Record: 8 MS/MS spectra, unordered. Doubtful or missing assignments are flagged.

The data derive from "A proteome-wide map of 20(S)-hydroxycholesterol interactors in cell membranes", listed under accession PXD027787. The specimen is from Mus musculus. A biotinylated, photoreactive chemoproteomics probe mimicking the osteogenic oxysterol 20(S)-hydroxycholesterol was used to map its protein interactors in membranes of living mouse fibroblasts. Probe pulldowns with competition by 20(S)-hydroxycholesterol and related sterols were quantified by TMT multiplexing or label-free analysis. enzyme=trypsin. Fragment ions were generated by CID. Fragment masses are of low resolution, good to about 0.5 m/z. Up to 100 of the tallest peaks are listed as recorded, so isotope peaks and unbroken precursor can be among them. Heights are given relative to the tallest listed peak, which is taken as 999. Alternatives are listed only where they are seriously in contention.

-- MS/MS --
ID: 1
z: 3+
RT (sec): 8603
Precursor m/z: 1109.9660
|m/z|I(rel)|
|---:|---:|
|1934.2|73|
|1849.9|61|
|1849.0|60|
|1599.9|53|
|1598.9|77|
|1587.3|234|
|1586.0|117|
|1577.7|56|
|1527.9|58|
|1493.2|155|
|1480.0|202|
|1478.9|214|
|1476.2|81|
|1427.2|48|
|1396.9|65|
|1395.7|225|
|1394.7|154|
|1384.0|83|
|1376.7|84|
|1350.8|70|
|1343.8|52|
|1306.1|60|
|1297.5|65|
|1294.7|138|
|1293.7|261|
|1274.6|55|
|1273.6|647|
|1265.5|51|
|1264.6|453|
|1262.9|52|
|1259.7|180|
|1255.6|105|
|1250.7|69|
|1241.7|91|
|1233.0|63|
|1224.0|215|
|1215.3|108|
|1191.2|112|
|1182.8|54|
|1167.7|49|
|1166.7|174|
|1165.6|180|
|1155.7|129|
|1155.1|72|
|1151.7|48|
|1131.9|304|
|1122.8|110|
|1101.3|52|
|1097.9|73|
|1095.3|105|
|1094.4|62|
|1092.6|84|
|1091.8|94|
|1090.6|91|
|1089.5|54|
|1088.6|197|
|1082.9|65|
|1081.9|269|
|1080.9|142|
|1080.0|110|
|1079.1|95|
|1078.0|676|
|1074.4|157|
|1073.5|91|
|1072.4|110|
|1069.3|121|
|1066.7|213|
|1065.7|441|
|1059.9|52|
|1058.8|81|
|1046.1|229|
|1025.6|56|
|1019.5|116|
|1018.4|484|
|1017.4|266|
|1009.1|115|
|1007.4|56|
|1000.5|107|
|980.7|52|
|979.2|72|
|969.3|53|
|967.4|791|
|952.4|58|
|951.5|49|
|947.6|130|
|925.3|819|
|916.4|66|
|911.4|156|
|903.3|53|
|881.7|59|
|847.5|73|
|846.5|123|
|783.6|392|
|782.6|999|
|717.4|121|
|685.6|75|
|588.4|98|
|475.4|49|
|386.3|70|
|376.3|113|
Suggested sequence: [TMT6plex]-LSSAEETAFQTPK[TMT6plex]PSQTPSVPPLVK[TMT6plex] picked at isotope +1 - secure
Fragment annotation: 782.6 -> y5; 925.3 -> b13^2+; 967.4 -> y14^2+; 1273.6 -> b20^2+; 1264.6 -> b20-H2O^2+ or b20-NH3^2+; 1065.7 -> y8; 783.6 -> y5 iso1; 1131.9 -> b17^2+; 1081.9 -> y16^2+; 1017.4 -> b15^2+ or y15^2+; 1293.7 -> b10; 1224.0 -> b19^2+; 1478.9 -> y12; 1066.7 -> y8 iso1; 1480.0 -> y12 iso1; 1165.6 -> b9; 1493.2 -> y24^2+; 1394.7 -> b11; 1294.7 -> b10 iso1; 947.6 -> b7; 846.5 -> b6; 717.4 -> b5; 376.3 -> y1; 1122.8 -> b17-H2O^2+; 1000.5 -> b8-H2O; 588.4 -> y3 or b4; 1241.7 -> y19^2+; 1376.7 -> b11-H2O; 1476.2 -> b24^2+; 685.6 -> y4; 847.5 -> b6 iso1; 1155.1 -> y17^2+; 1849.9 -> b13 iso1; 1849.0 -> b13; 881.7 -> y6; 475.4 -> y2

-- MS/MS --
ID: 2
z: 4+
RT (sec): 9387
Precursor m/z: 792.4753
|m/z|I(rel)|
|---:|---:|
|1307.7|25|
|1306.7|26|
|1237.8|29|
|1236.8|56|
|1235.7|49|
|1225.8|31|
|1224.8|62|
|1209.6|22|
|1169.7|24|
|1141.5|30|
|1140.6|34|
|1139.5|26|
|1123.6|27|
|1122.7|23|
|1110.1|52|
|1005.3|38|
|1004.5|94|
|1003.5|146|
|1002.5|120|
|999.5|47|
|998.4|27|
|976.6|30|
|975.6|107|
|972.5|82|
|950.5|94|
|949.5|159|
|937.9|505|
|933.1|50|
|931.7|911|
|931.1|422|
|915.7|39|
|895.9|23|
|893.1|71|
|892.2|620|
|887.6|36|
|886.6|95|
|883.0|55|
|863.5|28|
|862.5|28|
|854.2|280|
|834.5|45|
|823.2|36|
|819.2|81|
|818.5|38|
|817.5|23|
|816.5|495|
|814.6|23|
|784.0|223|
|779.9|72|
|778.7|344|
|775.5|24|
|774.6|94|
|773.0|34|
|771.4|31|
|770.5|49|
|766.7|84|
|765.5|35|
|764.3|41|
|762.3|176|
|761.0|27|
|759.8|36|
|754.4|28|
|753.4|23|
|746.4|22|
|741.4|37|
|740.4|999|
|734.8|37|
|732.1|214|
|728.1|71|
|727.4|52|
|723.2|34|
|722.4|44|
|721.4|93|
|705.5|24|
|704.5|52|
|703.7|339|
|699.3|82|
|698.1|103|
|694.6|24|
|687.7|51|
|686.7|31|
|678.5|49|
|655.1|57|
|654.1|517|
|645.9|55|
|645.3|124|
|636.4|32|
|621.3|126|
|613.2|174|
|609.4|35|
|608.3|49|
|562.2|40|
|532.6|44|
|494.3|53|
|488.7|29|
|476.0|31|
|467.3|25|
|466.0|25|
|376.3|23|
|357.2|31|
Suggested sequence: NELHNLLDK[TMT6plex]PQLQGIPVLVLGNK[TMT6plex]R - secure
Fragment annotation: 740.4 -> y16^3+; 892.2 -> y20^3+; 654.1 -> b9^2+; 937.9 -> y21^3+; 816.5 -> y5; 931.1 -> y15^2+; 778.7 -> y17^3+; 703.7 -> y4; 854.2 -> y19^3+; 762.3 -> y12^2+; 613.2 -> y9^2+; 949.5 -> b8; 621.3 -> y15^3+; 975.6 -> y22^3+; 698.1 -> y11^2+; 950.5 -> b8 iso1; 721.4 -> b6; 766.7 -> b11^2+; 972.5 -> b15^2+; 1224.8 -> y9; 494.3 -> b4; 608.3 -> b5; 834.5 -> b7; 722.4 -> b6 iso1; 1225.8 -> y9 iso1; 357.2 -> b3; 1306.7 -> b9; 1307.7 -> b9 iso1

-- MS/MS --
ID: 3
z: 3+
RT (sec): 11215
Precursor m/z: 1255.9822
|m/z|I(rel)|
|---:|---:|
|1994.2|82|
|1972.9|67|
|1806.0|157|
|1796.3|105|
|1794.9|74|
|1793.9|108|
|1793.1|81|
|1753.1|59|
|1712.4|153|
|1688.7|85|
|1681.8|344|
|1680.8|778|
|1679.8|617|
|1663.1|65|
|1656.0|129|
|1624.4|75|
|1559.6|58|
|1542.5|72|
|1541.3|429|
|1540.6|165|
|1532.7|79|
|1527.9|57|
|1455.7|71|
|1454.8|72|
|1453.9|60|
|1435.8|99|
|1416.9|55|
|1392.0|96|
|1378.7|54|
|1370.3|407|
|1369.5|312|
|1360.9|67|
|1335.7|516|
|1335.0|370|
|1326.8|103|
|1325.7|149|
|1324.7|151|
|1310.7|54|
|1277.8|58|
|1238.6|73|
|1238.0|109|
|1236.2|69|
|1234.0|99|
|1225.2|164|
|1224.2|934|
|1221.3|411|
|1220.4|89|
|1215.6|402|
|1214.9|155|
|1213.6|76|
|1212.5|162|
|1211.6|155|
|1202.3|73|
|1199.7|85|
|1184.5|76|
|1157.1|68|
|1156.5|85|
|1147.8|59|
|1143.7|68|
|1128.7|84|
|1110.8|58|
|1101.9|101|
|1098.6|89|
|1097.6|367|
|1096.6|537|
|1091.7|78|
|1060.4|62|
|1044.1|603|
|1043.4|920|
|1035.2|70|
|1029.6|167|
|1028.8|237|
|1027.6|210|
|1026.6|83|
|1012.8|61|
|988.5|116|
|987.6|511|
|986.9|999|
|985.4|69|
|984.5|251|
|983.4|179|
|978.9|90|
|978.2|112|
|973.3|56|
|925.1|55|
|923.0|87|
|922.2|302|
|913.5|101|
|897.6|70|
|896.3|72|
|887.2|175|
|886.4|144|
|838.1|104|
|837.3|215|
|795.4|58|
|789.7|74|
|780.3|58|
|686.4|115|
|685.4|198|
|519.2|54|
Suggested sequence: [TMT6plex]-ILNDVQDRFEVNVAELPEEIDISTYIEQSR picked at isotope +2 - uncertain; else [TMT6plex]-ILNDVQDRFEVN[Deamidated]VAELPEEIDISTYIEQSR picked at isotope +1 - outside chance; else [TMT6plex]-ILNDVQ[Deamidated]DRFEVNVAELPEEIDISTYIEQSR picked at isotope +1 - outside chance; else [TMT6plex]-ILN[Deamidated]DVQDRFEVNVAELPEEIDISTYIEQSR picked at isotope +1 - outside chance
Either deamidation, or the instrument picked a heavier isotope.
Fragment annotation under the best match: 986.9 -> b15^2+; 1043.4 -> b16^2+; 1680.8 -> y14 iso1; 1679.8 -> y14; 1096.6 -> y9; 1335.0 -> b21^2+; 1097.6 -> y9 iso1; 1369.5 -> y23^2+; 922.2 -> b14^2+; 837.3 -> b12^2+; 1027.6 -> b7; 685.4 -> b4; 983.4 -> y8; 1540.6 -> y26^2+; 1211.6 -> y10; 1324.7 -> y11; 1325.7 -> y11 iso1; 886.4 -> b13^2+; 1656.0 -> b12-NH3; 686.4 -> b4 iso1; 1435.8 -> y12-H2O; 1156.5 -> b18^2+; 1091.7 -> b17^2+; 1453.9 -> y12; 795.4 -> y6; 519.2 -> y4

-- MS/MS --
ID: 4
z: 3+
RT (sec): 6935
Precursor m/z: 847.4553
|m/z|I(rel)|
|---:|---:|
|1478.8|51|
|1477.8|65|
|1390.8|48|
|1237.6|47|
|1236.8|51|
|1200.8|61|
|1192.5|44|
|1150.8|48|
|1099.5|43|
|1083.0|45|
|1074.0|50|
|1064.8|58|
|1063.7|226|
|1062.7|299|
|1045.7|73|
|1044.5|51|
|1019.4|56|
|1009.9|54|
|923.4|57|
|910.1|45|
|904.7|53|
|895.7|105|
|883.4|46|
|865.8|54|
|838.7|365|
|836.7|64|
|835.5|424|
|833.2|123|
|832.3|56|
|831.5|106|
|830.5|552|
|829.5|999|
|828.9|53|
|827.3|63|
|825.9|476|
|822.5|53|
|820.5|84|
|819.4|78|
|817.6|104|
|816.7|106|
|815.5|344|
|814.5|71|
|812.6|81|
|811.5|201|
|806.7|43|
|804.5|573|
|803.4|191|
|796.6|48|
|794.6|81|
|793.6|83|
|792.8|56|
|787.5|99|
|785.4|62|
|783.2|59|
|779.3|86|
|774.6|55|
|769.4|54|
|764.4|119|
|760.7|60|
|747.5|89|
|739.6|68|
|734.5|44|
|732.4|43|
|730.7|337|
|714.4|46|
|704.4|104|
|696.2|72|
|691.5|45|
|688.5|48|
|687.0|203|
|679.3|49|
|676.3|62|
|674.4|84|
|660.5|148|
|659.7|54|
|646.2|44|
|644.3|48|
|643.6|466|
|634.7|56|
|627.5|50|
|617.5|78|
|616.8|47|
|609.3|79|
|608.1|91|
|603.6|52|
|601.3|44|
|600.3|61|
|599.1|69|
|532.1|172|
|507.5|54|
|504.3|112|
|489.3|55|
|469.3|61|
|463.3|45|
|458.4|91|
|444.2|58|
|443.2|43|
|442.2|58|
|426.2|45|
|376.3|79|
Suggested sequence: [TMT6plex]-VSIASEVESTASSPSSSSLQK[TMT6plex] picked at isotope +1 - secure
Fragment annotation: 643.6 -> b11-H2O^2+; 730.7 -> b13-H2O^2+; 1062.7 -> y8 or y19^2+; 687.0 -> b12-H2O^2+; 532.1 -> y8^2+; 504.3 -> y2; 704.4 -> y4; 608.1 -> b10-H2O^2+; 458.4 -> b7^2+; 376.3 -> y1; 617.5 -> y3; 1477.8 -> b13; 1236.8 -> y10; 1478.8 -> b13 iso1; 1390.8 -> b12; 1237.6 -> y10 iso1

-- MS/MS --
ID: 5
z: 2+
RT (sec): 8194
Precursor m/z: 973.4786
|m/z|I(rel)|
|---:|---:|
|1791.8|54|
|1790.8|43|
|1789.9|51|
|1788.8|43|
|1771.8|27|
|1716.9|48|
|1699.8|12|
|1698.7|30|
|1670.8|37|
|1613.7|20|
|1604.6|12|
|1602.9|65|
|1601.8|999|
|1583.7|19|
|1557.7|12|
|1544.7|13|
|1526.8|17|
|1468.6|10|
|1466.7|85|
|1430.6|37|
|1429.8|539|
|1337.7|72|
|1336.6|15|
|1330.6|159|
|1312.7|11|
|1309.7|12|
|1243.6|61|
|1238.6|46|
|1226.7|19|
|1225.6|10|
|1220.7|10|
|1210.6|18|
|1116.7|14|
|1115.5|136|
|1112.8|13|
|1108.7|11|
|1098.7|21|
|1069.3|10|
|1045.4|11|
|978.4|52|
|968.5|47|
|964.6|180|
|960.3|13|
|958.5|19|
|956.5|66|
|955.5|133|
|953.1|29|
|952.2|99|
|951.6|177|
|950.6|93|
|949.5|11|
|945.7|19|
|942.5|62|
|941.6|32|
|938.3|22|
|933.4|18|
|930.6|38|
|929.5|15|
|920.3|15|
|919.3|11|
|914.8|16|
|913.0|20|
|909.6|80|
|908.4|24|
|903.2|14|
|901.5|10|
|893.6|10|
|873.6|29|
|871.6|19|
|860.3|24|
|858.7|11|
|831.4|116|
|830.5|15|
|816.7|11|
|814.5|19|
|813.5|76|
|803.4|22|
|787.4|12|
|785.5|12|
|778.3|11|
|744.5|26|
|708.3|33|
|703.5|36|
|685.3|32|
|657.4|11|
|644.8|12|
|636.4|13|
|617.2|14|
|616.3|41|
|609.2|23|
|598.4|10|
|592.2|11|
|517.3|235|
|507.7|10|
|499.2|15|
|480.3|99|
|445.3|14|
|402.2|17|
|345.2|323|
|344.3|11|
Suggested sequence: [TMT6plex]-N[Deamidated]GDVSQFPYVEFTGR - secure
Fragment annotation: 1601.8 -> y14; 1429.8 -> y12; 345.2 -> b1; 517.3 -> b3; 964.6 -> parent-H2O^2+; 951.6 -> y8-NH3; 1330.6 -> y11; 1115.5 -> y9; 831.4 -> b6; 480.3 -> y4; 950.6 -> y8-H2O or a7; 1466.7 -> b11; 813.5 -> b6-H2O; 1337.7 -> b10; 1602.9 -> y14 iso1; 1243.6 -> y10; 978.4 -> b7; 968.5 -> y8; 1238.6 -> b9; 616.3 -> b4; 1430.6 -> y12 iso1; 703.5 -> b5; 708.3 -> y6; 685.3 -> b5-H2O; 1771.8 -> b14; 609.2 -> y5; 803.4 -> a6; 1098.7 -> y9-NH3; 617.2 -> b4 iso1; 1116.7 -> y9 iso1

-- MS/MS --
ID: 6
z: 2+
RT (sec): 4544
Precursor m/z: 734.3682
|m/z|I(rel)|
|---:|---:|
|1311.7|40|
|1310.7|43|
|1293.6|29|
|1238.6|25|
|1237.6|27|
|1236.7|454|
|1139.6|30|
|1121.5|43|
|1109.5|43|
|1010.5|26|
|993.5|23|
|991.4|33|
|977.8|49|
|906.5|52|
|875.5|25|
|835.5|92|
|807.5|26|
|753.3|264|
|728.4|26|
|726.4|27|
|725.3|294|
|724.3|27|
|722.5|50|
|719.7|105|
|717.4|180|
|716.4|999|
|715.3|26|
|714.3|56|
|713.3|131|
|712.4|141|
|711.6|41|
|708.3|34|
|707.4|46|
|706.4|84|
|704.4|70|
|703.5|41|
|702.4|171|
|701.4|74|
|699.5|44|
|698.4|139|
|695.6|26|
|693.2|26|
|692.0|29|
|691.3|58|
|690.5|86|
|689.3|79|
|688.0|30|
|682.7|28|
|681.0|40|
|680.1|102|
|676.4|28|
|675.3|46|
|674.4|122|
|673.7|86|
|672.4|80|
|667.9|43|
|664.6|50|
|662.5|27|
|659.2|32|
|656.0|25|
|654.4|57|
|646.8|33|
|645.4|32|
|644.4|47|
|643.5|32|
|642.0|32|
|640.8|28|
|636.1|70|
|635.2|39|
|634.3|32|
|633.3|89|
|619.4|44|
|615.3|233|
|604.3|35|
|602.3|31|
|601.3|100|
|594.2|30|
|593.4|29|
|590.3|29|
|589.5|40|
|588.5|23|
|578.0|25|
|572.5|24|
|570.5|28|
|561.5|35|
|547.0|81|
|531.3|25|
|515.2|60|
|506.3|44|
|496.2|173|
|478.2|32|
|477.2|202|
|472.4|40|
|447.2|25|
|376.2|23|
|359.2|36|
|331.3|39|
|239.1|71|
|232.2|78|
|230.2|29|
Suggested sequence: [TMT6plex]-ESFLEASQN[Deamidated]GR - secure
Fragment annotation: 1236.7 -> b9; 725.3 -> parent-H2O^2+; 615.3 -> y6-H2O; 835.5 -> b5; 633.3 -> y6; 706.4 -> b4; 232.2 -> y2; 906.5 -> b6; 707.4 -> b4 iso1; 1121.5 -> b8; 331.3 -> a1; 359.2 -> b1; 634.3 -> y6 iso1; 593.4 -> b3; 1293.6 -> b10; 1237.6 -> b9 iso1; 807.5 -> a5; 875.5 -> y8; 993.5 -> b7

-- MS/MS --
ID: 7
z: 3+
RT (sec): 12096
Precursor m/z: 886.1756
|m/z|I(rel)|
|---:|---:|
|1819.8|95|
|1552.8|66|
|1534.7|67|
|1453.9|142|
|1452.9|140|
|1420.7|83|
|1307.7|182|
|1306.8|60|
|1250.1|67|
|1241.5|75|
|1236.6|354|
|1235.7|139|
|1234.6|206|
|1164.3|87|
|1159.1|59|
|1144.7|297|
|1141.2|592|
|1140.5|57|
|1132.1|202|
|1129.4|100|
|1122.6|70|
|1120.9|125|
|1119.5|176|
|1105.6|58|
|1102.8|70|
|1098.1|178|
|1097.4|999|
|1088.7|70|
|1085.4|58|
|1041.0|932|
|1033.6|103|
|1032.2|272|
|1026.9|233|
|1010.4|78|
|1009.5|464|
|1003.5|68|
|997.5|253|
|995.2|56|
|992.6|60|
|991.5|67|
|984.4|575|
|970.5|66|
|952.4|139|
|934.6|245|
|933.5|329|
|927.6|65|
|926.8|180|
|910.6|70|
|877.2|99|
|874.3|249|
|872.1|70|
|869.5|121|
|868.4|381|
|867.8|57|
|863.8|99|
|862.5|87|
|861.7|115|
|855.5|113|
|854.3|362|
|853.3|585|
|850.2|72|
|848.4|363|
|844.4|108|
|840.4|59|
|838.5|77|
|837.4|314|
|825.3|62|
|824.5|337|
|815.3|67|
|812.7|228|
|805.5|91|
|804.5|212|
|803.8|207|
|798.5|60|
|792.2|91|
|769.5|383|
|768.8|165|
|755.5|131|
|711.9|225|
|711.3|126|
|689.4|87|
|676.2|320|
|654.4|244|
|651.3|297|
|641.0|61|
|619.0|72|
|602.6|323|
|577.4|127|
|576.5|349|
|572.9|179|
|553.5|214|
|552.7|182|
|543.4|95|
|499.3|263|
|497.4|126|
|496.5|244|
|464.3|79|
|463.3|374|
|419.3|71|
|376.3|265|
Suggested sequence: [TMT6plex]-GLLQN[Deamidated]VHLVFADSVEDILSK[TMT6plex] - uncertain; else [TMT6plex]-GLLQNVHLVFADSVEDILSK[TMT6plex] picked at isotope +1 - outside chance; else [TMT6plex]-GLLQ[Deamidated]NVHLVFADSVEDILSK[TMT6plex] - outside chance
Either deamidation, or the instrument picked a heavier isotope.
Fragment annotation under the best match: 1097.4 -> b18^2+; 1041.0 -> b17^2+; 1141.2 -> b19^2+; 984.4 -> b16^2+; 769.5 -> b12^2+; 463.3 -> y2; 576.5 -> y3; 933.5 -> y6; 676.2 -> b10^2+; 837.4 -> b6-H2O; 1032.2 -> b17-H2O^2+; 376.3 -> y1; 934.6 -> y6 iso1; 711.9 -> b11^2+; 553.5 -> b8^2+; 804.5 -> y5; 1234.6 -> y9; 1132.1 -> b19-H2O^2+; 1119.5 -> y8; 1453.9 -> y11 iso1; 1452.9 -> y11; 1235.7 -> y9 iso1; 577.4 -> y3 iso1; 1129.4 -> y18^2+; 805.5 -> y5 iso1; 689.4 -> y4; 464.3 -> y2 iso1; 992.6 -> b7; 1105.6 -> b8

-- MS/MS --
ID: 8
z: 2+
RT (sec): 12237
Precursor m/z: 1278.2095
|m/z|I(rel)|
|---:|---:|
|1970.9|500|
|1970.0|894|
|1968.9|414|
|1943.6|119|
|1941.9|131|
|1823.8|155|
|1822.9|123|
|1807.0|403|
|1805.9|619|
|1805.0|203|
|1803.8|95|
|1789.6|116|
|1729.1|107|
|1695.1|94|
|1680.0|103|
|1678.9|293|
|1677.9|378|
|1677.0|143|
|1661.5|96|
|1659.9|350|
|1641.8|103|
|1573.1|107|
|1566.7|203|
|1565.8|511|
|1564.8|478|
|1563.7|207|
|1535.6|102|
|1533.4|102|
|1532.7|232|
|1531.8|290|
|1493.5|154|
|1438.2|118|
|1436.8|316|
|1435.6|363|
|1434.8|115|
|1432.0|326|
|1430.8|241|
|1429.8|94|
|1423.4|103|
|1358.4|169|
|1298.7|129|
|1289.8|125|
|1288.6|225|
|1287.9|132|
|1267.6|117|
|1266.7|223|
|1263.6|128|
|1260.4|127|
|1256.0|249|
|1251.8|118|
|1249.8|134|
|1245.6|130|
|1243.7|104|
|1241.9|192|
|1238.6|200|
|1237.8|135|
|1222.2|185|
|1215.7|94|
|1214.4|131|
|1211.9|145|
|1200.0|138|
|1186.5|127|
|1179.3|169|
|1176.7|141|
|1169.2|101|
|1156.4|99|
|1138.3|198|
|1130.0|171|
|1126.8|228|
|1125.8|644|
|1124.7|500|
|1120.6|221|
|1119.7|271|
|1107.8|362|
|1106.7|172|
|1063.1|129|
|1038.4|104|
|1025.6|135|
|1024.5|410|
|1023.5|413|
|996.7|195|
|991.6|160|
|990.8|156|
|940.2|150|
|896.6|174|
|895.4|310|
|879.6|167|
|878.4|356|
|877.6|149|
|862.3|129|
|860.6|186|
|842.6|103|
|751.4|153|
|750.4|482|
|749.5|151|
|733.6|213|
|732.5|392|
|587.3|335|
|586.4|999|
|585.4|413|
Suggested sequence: [TMT6plex]-LLEFYQTYFEIQ[Deamidated]YPLK[TMT6plex] picked at isotope +1 - uncertain; else [TMT6plex]-LLEFYQ[Deamidated]TYFEIQYPLK[TMT6plex] picked at isotope +1 - outside chance; else [TMT6plex]-LLEFYQTYFEIQYPLK[TMT6plex] picked at isotope +2 - outside chance
Either deamidation, or the instrument picked a heavier isotope.
Fragment annotation under the best match: 586.4 -> y3; 1970.0 -> y13; 1805.9 -> b12; 1124.7 -> b7; 1970.9 -> y13 iso1; 1968.9 -> b13; 585.4 -> b3; 1023.5 -> b6; 1807.0 -> b12 iso1; 732.5 -> b4; 878.4 -> y5; 1659.9 -> y11; 587.3 -> y3 iso1; 895.4 -> b5; 1531.8 -> y10; 1430.8 -> y9; 1532.7 -> y10 iso1; 733.6 -> b4 iso1; 1563.7 -> b10; 896.6 -> b5 iso1; 1106.7 -> b7-H2O or y15^2+; 879.6 -> y5 iso1; 991.6 -> y6; 1823.8 -> y12 iso1; 749.5 -> y4; 877.6 -> b5-H2O; 1677.0 -> b11; 1249.8 -> y8-H2O; 1822.9 -> y12; 1434.8 -> b9